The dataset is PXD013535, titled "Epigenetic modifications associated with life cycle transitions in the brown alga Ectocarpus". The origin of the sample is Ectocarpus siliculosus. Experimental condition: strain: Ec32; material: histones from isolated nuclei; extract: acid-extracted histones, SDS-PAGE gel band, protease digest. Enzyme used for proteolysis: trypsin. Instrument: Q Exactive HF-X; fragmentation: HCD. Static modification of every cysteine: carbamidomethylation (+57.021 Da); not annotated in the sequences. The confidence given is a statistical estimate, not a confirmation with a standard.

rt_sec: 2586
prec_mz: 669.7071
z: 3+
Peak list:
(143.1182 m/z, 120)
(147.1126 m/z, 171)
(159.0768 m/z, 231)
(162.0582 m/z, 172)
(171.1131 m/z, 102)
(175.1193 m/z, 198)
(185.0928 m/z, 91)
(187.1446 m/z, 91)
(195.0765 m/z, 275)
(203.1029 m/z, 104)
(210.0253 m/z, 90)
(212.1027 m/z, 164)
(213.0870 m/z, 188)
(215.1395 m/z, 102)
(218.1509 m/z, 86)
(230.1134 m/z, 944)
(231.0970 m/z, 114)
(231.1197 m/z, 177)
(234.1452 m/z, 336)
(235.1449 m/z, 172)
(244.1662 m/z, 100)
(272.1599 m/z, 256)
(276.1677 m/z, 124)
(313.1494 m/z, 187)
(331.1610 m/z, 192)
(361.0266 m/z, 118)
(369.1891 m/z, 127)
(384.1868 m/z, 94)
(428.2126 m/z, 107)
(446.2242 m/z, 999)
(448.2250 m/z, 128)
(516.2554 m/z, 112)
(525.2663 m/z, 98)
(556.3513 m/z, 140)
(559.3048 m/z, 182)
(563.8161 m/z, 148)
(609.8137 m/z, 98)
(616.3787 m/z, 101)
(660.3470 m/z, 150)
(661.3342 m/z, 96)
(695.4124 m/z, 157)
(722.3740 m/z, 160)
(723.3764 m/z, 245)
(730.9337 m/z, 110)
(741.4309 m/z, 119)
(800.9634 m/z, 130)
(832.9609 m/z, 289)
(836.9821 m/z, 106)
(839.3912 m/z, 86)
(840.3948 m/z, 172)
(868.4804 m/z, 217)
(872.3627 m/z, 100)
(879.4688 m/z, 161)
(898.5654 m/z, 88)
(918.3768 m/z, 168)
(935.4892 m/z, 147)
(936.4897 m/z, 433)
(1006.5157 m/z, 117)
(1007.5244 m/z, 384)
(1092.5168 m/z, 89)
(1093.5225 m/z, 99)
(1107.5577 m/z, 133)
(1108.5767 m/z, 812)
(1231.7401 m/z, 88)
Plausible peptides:
1) SALAGM[Oxidation]AGTPHVTLKPQLAK 99%
Modified residues: oxidation on M6; Cleavages seen: 10 of 19; Source protein: non-specific serine/threonine protein kinase (CAMK, D7G6D0); Position in protein: 388-407; Residues whose order the peaks leave open: S1-A2, G5-M6, G8-T9, P10-V12, T13-K15, P16-L18
Interpreted peaks:
- y1+, 147.11
- b2+, 159.08
- y2+, 218.15
- a3+, 244.17
- b3+, 272.16
- y5+, 556.35
- y11++, 616.38
- y13++, 695.41
- y14++, 730.93
- y16-CH4SO++, 800.96
- y16++, 832.96
- y17++, 868.48
- y8+, 898.57
- y11+, 1231.74
Apparently also in the isolation window: TQTAGGVYLPDSK, charge 2, m/z 668.84; its peaks: b2+ 230.11, y2+ 234.15, b3+ 331.16, y4+ 446.22, y5+ 559.30, y6+ 722.37, y10+ 1006.52